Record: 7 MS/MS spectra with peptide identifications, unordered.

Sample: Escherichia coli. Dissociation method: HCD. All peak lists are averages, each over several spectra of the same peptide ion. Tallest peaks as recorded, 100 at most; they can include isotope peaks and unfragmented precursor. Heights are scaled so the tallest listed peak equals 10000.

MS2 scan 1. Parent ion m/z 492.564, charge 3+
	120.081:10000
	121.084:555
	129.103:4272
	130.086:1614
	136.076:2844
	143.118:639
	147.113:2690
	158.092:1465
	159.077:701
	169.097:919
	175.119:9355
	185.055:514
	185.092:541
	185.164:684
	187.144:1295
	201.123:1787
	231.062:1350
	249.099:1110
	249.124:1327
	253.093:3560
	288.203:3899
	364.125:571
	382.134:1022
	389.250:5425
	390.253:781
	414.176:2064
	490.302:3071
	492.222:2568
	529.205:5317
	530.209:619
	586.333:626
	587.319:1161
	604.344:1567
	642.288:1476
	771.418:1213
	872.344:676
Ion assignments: 175.119 -> y(1) +R; 288.203 -> y(2) +I; 389.250 -> y(3) +T; 490.302 -> y(4) +T; 604.344 -> y(5) +N; 414.176 -> b(3) +FEH; 529.205 -> b(4) +D; 642.288 -> b(5) +I; 872.344 -> b(7) +N[+0.9840]D; 158.092 -> y(1)-NH3; 586.333 -> y(5)-H2O; 587.319 -> y(5)-NH3; 249.124 -> a(2); 231.062 -> internal N[+0.9840]D; 253.093 -> internal HD; 364.125 -> internal EHD-H2O; 382.134 -> internal EHD; 120.081 -> Imm-F; 121.084 -> Imm-F M+1; 390.253 -> y(3) M+1; 530.209 -> b(4) M+1
Leading candidate: FEHDIN[+0.9840]DNTTIR
Confidence: 99%

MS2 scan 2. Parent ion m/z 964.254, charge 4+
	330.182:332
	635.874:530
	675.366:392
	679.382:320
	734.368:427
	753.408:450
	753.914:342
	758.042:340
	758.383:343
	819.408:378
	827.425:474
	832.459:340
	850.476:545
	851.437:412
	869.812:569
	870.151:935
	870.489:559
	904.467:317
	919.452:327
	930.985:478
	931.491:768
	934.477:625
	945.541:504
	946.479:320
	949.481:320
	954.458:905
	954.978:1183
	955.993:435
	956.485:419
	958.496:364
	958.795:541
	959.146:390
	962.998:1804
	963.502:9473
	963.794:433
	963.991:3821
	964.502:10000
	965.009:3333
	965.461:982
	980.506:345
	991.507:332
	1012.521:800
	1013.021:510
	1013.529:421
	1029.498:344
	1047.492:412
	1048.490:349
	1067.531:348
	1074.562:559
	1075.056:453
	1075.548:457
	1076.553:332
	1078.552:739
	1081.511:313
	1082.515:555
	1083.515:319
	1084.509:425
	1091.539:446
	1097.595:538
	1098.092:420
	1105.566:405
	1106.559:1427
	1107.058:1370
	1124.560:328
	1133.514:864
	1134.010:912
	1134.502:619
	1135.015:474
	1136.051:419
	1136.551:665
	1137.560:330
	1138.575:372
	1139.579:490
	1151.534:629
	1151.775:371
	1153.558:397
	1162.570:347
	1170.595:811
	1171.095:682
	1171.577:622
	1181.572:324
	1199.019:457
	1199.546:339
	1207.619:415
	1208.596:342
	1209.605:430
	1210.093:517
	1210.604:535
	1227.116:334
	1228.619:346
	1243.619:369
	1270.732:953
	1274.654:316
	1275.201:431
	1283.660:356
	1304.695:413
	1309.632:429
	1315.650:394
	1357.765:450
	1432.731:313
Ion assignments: 753.408 -> y(14)++; 934.477 -> y(17)++ +SQM[+15.9949]; 1012.521 -> y(19)++ +VG; 1106.559 -> y(21)++ +GM; 1170.595 -> y(22)++ +Q; 1227.116 -> y(23)++ +L; 1283.660 -> y(24)++ +L; 1136.551 -> y(32)+++; 675.366 -> b(6); 904.467 -> b(8) +TQ; 991.507 -> b(9) +S; 827.425 -> y(7)-NH3; 1207.619 -> y(11)-NH3; 954.458 -> y(18)-NH3++; 1074.562 -> y(21)-CH4SO++; 1138.575 -> y(22)-CH4SO++; 1274.654 -> y(24)-H2O++; 330.182 -> b(3)-H2O; 963.502 -> a(9); 753.914 -> y(14)++ M+1; 964.502 -> a(9) M+1; 1013.021 -> y(19)++ M+1; 1013.529 -> y(19)++ M+2; 1075.056 -> y(21)-CH4SO++ M+1; 1075.548 -> y(21)-CH4SO++ M+2; 1107.058 -> y(21)++ M+1; 1171.095 -> y(22)++ M+1; 1171.577 -> y(22)++ M+2
Leading candidate: FSLVEVTQSPSLLLQGMVGSQM[+15.9949]PIAVSHGEGRVEVR
Confidence: 90%

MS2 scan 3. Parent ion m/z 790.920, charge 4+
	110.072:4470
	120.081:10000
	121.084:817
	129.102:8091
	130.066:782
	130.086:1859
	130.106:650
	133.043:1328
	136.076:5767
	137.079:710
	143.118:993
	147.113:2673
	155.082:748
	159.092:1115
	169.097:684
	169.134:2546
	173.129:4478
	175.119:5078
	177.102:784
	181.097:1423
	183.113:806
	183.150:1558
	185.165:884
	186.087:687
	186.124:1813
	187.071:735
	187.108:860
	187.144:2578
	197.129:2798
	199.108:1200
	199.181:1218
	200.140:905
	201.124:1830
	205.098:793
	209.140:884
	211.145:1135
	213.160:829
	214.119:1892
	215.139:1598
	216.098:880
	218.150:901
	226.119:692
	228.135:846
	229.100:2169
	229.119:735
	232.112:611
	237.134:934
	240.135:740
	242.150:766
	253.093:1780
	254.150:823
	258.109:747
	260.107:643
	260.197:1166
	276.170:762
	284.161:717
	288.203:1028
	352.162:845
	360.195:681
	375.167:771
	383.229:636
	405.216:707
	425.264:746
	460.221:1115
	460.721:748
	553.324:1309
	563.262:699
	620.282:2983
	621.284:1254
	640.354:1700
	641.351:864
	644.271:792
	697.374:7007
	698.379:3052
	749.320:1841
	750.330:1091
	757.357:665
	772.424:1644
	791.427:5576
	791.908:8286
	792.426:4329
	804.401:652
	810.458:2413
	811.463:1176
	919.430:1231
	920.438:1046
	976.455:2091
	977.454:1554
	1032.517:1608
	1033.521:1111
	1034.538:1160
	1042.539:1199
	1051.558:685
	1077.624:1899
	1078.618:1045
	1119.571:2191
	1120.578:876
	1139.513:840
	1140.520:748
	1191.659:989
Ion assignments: 175.119 -> y(1) +R; 288.203 -> y(2) +L; 425.264 -> y(3) +H; 553.324 -> y(5) +GA; 640.354 -> y(6) +S; 214.119 -> y(6)+++; 697.374 -> y(7) +G; 810.458 -> y(8) +L; 1077.624 -> y(11) +PGL; 276.170 -> b(2) +FK; 405.216 -> b(3) +E; 804.401 -> b(6) +YVH; 919.430 -> b(7) +D; 460.221 -> b(7)++; 1032.517 -> b(8) +I; 1042.539 -> b(17)++; 1119.571 -> b(19)++ +PG; 216.098 -> internal SGA; 352.162 -> internal VHD; 360.195 -> internal PVY; 110.072 -> Imm-H; 120.081 -> Imm-F; 136.076 -> Imm-Y; 121.084 -> Imm-F M+1; 137.079 -> Imm-Y M+1; 460.721 -> b(7)++ M+1; 641.351 -> y(6) M+1; 698.379 -> y(7) M+1; 811.463 -> y(8) M+1; 920.438 -> b(7) M+1; 1033.521 -> b(8) M+1; 1034.538 -> b(8) M+2; 1078.618 -> y(11) M+1
Leading candidate: FKEYVHDIPVYLIVHDN[+0.9840]PGLLGSGAHLR
Confidence: 99%

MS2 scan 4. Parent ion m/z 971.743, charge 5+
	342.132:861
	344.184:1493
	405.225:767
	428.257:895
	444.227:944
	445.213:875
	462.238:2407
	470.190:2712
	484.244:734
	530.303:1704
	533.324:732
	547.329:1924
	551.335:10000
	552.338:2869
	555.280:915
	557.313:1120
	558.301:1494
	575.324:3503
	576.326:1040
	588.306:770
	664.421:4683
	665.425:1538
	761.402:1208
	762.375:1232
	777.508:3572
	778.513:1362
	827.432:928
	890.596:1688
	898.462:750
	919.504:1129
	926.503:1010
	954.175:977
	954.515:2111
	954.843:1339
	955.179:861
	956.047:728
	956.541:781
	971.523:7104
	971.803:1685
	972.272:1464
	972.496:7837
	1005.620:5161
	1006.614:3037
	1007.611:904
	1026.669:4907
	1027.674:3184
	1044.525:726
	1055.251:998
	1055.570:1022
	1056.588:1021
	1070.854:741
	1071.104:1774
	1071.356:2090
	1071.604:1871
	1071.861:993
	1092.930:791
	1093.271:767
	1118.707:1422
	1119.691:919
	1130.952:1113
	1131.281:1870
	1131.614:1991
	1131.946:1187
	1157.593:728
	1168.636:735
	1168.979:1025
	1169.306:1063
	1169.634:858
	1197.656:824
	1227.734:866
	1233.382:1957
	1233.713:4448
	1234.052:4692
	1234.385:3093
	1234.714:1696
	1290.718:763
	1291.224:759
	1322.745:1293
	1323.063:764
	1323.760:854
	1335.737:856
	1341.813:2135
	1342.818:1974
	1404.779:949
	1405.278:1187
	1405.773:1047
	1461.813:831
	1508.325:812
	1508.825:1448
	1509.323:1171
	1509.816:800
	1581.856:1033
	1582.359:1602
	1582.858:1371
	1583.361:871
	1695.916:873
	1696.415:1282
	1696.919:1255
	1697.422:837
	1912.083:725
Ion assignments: 551.335 -> y(5); 664.421 -> y(6) +I; 777.508 -> y(7) +I; 890.596 -> y(8) +L; 1005.620 -> y(9) +D; 1118.707 -> y(10) +I; 956.047 -> y(18)++; 1233.382 -> y(34)+++; 462.238 -> b(4); 575.324 -> b(5) +L; 1157.593 -> b(10); 444.227 -> b(4)-H2O; 445.213 -> b(4)-NH3; 557.313 -> b(5)-H2O; 558.301 -> b(5)-NH3; 547.329 -> a(5); 342.132 -> internal PDE; 405.225 -> internal PGLH; 428.257 -> internal SLNL; 470.190 -> internal PDEQ; 552.338 -> y(5) M+1; 576.326 -> b(5) M+1; 665.425 -> y(6) M+1; 778.513 -> y(7) M+1; 956.541 -> y(18)++ M+1; 1006.614 -> y(9) M+1; 1007.611 -> y(9) M+2; 1119.691 -> y(10) M+1; 1233.713 -> y(34)+++ M+1; 1234.052 -> y(34)+++ M+2; 1234.385 -> y(34)+++ M+3
Leading candidate: FSLNLPDEQIPLVIDKLHITLDGIMKPVTSGFGFIDLIIPGLHK
Confidence: 90%

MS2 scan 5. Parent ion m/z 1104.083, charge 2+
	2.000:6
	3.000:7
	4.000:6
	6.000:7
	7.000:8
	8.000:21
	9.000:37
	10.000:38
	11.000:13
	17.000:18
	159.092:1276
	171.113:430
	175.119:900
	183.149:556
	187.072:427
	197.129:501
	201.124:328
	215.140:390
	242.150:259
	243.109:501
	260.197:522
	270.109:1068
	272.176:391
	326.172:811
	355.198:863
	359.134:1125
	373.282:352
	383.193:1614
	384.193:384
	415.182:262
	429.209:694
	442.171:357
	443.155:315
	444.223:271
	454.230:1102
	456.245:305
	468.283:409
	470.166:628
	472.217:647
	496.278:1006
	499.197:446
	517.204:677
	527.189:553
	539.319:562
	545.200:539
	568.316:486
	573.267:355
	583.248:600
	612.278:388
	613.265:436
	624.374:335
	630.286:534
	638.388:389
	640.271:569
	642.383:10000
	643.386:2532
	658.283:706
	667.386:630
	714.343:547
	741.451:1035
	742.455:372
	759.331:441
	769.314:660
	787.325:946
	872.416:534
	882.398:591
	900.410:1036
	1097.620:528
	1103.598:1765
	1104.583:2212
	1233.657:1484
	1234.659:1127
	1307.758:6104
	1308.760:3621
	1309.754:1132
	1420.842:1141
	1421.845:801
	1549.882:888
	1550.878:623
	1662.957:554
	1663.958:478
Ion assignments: 260.197 -> y(2) +IK; 373.282 -> y(3) +I; 642.383 -> y(6) +PGD; 741.451 -> y(7) +V; 1097.620 -> y(10) +DQL; 1307.758 -> y(12) +PI; 1420.842 -> y(13) +I; 1549.882 -> y(14) +E; 1662.957 -> y(15) +L; 187.072 -> b(2) +GE; 545.200 -> b(5) +N[+0.9840]GW; 658.283 -> b(6) +L; 787.325 -> b(7) +E; 900.410 -> b(8) +I; 624.374 -> y(6)-H2O; 527.189 -> b(5)-H2O; 640.271 -> b(6)-H2O; 769.314 -> b(7)-H2O; 882.398 -> b(8)-H2O; 517.204 -> a(5); 630.286 -> a(6); 759.331 -> a(7); 872.416 -> a(8); 197.129 -> internal VP; 242.150 -> internal QL; 270.109 -> internal PGD; 326.172 -> internal PID; 359.134 -> internal N[+0.9840]GW; 383.193 -> internal PGDI; 429.209 -> internal WLE; 454.230 -> internal PIDQ; 456.245 -> internal DQLV; 472.217 -> internal N[+0.9840]GWL; 496.278 -> internal PGDII; 159.092 -> Imm-W; 384.193 -> internal PGDI M+1; 643.386 -> y(6) M+1; 742.455 -> y(7) M+1; 1308.760 -> y(12) M+1; 1309.754 -> y(12) M+2; 1421.845 -> y(13) M+1; 1550.878 -> y(14) M+1; 1663.958 -> y(15) M+1
Leading candidate: GEN[+0.9840]GWLEIPIDQLVPGDIIK
Confidence: 99%

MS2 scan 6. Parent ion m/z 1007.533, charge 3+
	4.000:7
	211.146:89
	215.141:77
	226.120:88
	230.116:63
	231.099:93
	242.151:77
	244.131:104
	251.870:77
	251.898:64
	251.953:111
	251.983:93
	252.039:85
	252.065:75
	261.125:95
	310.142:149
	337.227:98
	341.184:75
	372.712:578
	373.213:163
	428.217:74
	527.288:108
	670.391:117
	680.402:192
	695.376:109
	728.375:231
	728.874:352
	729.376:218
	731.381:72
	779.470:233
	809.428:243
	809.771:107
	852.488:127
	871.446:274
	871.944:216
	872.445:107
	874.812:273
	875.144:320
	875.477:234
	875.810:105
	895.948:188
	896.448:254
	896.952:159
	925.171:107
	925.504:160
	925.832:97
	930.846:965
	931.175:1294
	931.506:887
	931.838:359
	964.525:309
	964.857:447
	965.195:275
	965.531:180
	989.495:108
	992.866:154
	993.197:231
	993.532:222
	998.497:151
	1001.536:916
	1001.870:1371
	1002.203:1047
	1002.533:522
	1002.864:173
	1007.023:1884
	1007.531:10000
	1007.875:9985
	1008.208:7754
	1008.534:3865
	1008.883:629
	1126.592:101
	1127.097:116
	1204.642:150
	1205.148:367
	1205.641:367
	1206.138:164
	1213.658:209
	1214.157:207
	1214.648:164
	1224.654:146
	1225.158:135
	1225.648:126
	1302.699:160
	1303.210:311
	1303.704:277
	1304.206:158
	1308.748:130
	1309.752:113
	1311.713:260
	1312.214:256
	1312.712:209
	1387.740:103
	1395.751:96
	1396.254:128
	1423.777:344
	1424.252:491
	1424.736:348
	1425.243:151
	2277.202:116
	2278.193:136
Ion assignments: 372.712 -> y(6)++; 1204.642 -> y(10); 731.381 -> y(13)++ +AVS; 1213.658 -> y(22)++; 1311.713 -> y(24)++ +PV; 1395.751 -> y(26)++ +PA; 930.846 -> y(26)+++; 964.525 -> y(27)+++ +T; 231.099 -> b(2) +ET; 680.402 -> b(13)++; 2277.202 -> b(22); 1423.777 -> b(27)++; 1205.148 -> y(22)-NH3++; 1302.699 -> y(24)-H2O++; 1303.210 -> y(24)-NH3++; 310.142 -> b(3)-H2O; 1001.536 -> prec-H2O+++; 1007.531 -> prec+++; 373.213 -> y(6)++ M+1; 931.175 -> y(26)+++ M+1; 931.506 -> y(26)+++ M+2; 931.838 -> y(26)+++ M+3; 964.857 -> y(27)+++ M+1; 965.195 -> y(27)+++ M+2; 965.531 -> y(27)+++ M+3; 1001.870 -> prec-H2O+++ M+1; 1002.203 -> prec-H2O+++ M+2; 1002.533 -> prec-H2O+++ M+3; 1007.875 -> prec+++ M+1; 1008.208 -> prec+++ M+2; 1008.534 -> prec+++ M+3; 1205.641 -> y(22)-NH3++ M+1; 1206.138 -> y(22)-NH3++ M+2; 1214.157 -> y(22)++ M+1; 1214.648 -> y(22)++ M+2; 1303.704 -> y(24)-NH3++ M+1; 1304.206 -> y(24)-NH3++ M+2; 1312.214 -> y(24)++ M+1; 1312.712 -> y(24)++ M+2; 1396.254 -> y(26)++ M+1; 2278.193 -> b(22) M+1
Leading candidate: ETPAPVPTLSPLRAEAVSIMTDAVRQDR
Confidence: 90%

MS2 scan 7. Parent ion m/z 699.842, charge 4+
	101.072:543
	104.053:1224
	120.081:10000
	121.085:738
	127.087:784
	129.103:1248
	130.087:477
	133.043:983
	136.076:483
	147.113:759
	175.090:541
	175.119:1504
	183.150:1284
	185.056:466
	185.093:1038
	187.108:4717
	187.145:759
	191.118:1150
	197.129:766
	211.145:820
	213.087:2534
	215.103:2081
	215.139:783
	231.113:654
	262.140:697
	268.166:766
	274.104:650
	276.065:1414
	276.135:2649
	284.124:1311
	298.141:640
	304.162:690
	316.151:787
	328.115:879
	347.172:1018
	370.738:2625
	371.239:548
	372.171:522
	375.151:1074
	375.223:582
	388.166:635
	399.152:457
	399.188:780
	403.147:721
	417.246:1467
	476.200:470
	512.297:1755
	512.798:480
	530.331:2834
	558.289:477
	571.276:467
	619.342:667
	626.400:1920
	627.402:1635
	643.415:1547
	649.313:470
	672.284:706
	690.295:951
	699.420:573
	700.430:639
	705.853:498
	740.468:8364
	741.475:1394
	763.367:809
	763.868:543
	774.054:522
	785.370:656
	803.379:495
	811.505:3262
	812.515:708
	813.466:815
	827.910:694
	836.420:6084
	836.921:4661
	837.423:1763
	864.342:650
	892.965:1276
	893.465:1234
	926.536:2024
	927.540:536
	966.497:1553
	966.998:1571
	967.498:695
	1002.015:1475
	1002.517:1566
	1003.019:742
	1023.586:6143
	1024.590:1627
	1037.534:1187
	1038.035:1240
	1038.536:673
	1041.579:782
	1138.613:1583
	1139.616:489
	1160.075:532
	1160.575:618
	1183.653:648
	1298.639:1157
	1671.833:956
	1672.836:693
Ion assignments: 147.113 -> y(1) +K; 262.140 -> y(2) +D; 375.223 -> y(3) +L; 1671.833 -> y(14); 836.420 -> y(14)++; 892.965 -> y(15)++ +I; 966.497 -> y(16)++ +F; 1002.015 -> y(17)++ +A; 1037.534 -> y(18)++ +A; 1160.075 -> y(21)++ +GGM; 276.135 -> b(3) +GAF; 347.172 -> b(4) +A; 129.103 -> y(1)-H2O; 130.087 -> y(1)-NH3; 827.910 -> y(14)-NH3++; 101.072 -> a(2); 104.053 -> Imm-M; 120.081 -> Imm-F; 121.085 -> Imm-F M+1; 836.921 -> y(14)++ M+1; 837.423 -> y(14)++ M+2; 893.465 -> y(15)++ M+1; 966.998 -> y(16)++ M+1; 967.498 -> y(16)++ M+2; 1002.517 -> y(17)++ M+1; 1003.019 -> y(17)++ M+2; 1038.035 -> y(18)++ M+1; 1038.536 -> y(18)++ M+2; 1160.575 -> y(21)++ M+1; 1672.836 -> y(14) M+1
Leading candidate: GAFAMGGMAAFIPSKDEERNNQVLDK
Confidence: 99%